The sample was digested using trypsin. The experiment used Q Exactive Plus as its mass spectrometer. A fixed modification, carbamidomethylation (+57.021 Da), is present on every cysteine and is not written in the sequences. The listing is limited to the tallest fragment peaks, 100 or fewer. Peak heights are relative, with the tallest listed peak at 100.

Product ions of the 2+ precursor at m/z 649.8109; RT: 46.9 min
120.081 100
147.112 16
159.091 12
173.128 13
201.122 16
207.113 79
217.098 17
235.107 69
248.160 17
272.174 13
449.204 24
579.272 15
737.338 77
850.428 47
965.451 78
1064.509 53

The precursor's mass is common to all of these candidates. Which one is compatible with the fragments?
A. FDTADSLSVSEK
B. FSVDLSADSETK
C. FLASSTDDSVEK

B
Ion types: b and y; matched: 1 for A, 9 for B and 1 for C.

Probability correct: 99%
Peaks accounted for: 147.11 is y1, 248.16 is y2, 579.27 is y5, 737.34 is y7, 850.43 is y8, 965.45 is y9, 1064.51 is y10, 235.11 is b2, 449.20 is b4, 217.10 is b2-H2O, 207.11 is a2, 173.13 is internal LS-CO, 201.12 is internal LS, 120.08 is immonium F